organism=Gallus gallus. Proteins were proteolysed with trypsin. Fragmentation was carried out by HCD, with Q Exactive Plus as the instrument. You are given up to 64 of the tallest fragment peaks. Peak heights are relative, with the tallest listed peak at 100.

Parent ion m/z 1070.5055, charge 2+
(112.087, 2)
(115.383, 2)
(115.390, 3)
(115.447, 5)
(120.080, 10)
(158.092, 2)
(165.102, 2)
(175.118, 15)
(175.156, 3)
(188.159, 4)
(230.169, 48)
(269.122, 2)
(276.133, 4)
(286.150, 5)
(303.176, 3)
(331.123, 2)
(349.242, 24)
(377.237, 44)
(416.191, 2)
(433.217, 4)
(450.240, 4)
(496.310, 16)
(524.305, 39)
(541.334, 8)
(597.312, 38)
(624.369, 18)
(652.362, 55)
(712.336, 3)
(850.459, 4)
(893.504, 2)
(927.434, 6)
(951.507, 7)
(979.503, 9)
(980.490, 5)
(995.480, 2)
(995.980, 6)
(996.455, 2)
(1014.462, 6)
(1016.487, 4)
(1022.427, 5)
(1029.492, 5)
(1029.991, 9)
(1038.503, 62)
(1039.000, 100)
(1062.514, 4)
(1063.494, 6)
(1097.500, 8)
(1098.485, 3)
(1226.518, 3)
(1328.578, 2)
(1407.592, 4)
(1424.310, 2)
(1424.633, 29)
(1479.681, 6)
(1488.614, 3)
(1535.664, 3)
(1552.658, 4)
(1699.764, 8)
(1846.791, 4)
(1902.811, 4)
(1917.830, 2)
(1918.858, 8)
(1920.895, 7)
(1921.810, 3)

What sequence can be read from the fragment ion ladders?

The neutral mass is 2138.996 Da for the 2+ precursor at m/z 1070.5055.

In the y series, reading runs from the C-terminus and begins at water plus a proton (19.018):
y1 175.118: +156.100 = R
y2 303.176: +128.058 = Q
y3 450.240: +147.064 = F
y4 597.312: +147.072 = F
y5 712.336: +115.024 = D
y7 927.434: +215.098 = perhaps N + T, or Q + S (order unknown)
y8 1014.462: +87.028 = S
From the last y ion up to MH+: 1125.54 = an unresolved gap

b ladder (N-terminus first), start = proton (1.007):
b1 377.237: +376.230 = F with the terminal +229.16
b2 524.305: +147.068 = F
b3 652.362: +128.057 = Q
b5 850.459: +198.097 = perhaps P + T (order unknown)
b6 979.503: +129.044 = E

The complement of y 1014.462 lies 147.05 from b 979.503: M(+15.99)

Putting the steps together: [TMT6plex]-FFQ[198.097 Da]EM[Oxidation]S[215.098 Da]DFFQR. This is not a full sequence.

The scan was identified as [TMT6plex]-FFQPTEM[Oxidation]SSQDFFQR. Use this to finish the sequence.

PT weighs 198.100, for the gap of 198.097.
SQ weighs 215.091, for the gap of 215.098.
The whole peptide comes to 2138.993 Da, against 2138.996 measured.

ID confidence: 0.99
Ion assignments: 112.09 (imm. R-NH3), 120.08 (imm. F), 158.09 (y1-NH3), 175.12 (y1), 230.17 (tag ion), 276.13 (internal FQ), 286.15 (y2-NH3), 303.18 (y2), 331.12 (internal SQD), 349.24 (a1), 377.24 (b1), 433.22 (y3-NH3), 450.24 (y3), 496.31 (a2), 524.31 (b2), 597.31 (y4), 624.37 (a3), 652.36 (b3), 712.34 (y5), 850.46 (b5), 927.43 (y7), 951.51 (a6), 979.50 (b6), 996.46 (y8-H2O), 1014.46 (y8), 1038.50 (precursor-CH4SO++), 1039.00 (precursor-CH4SO++ isotope), 1097.50 (y9-CH4SO), 1424.63 (y12-CH4SO), 1479.68 (b11-CH4SO), 1699.76 (y14-CH4SO)